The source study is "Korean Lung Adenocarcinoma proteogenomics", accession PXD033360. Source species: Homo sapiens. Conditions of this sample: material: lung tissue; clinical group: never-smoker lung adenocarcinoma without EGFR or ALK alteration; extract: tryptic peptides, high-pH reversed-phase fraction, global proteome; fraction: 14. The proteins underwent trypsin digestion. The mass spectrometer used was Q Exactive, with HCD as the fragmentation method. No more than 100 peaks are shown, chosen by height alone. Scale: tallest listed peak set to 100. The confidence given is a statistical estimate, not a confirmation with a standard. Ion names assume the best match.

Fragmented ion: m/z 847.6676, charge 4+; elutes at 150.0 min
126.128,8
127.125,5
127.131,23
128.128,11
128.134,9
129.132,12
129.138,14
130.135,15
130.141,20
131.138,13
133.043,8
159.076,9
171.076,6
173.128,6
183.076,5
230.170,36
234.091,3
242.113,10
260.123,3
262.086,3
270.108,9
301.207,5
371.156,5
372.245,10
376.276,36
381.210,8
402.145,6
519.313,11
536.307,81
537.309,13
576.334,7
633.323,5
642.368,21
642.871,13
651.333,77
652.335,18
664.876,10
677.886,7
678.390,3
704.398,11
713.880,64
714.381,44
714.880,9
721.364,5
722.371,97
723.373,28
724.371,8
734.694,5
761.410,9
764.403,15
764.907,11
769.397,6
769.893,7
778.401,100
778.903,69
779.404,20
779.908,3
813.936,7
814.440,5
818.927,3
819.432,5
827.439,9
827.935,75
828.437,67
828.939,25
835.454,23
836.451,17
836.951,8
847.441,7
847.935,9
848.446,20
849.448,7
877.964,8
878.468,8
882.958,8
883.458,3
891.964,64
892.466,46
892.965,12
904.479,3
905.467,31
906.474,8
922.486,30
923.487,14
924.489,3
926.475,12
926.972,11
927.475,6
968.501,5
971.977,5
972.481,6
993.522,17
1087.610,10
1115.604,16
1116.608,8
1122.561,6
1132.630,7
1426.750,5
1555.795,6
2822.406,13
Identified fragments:
y4: 722.371
y2: 536.307
y3: 651.333
cleaved tag: 230.170
y1: 376.276
b8: 905.467
y6: 922.486
y4 isotope: 723.373
reporter ion: 127.131
y5: 835.454
reporter ion: 130.141
y3 isotope: 652.335
y5 isotope: 836.451
y7: 993.522
b10: 1115.604
reporter ion: 130.135
reporter ion: 129.138
y6 isotope: 923.487
y2 isotope: 537.309
reporter ion: 131.138
reporter ion: 129.132
b5: 704.398
b3: 519.313
reporter ion: 128.128
int(SGP): 242.113
b2: 372.245
a10: 1087.610
b6: 761.410
int(TG): 159.076
reporter ion: 128.134
b8 isotope: 906.474
b10 isotope: 1116.608
C(cam) immonium: 133.043
reporter ion: 126.128
y4 2nd isotope: 724.371
b4: 576.334
y8: 1122.561
b14-CH4SO: 1555.795
b1: 301.207
reporter ion: 127.125
y3-H2O: 633.323
b13-CH4SO: 1426.750
int(C[Carbamidomethyl]T): 262.086
y6 2nd isotope: 924.489
int(C[Carbamidomethyl]T-CO): 234.091
y6-H2O: 904.479
int(TGT): 260.123
Plausible peptides:
- [TMT6plex]-AAFGQGSGPIM[Oxidation]LDEVQC[Carbamidomethyl]TGTEASLADC[Carbamidomethyl]K[TMT6plex], probable, 90%
Modified residues: a TMT 6/10/11-plex tag on the N-terminus, oxidation on M11, carbamidomethylation on C17, carbamidomethylation on C27 and a TMT 6/10/11-plex tag on K28
Chemical formula: C136[13C]8H233N35[15N]2O50S3
Theoretical neutral mass: 3386.6198 Da
Mass error: +6.3 ppm
Matched intensity: 47%
Bond coverage: 16 of 27
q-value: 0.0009
Protein: Galectin-3-binding protein (LGALS3BP, Q08380)
Location: 77-104
Taxon: Homo sapiens
Neutral mass: 3386.641 Da
Order taken from the database: S7-G8, P9-I10, M11-T20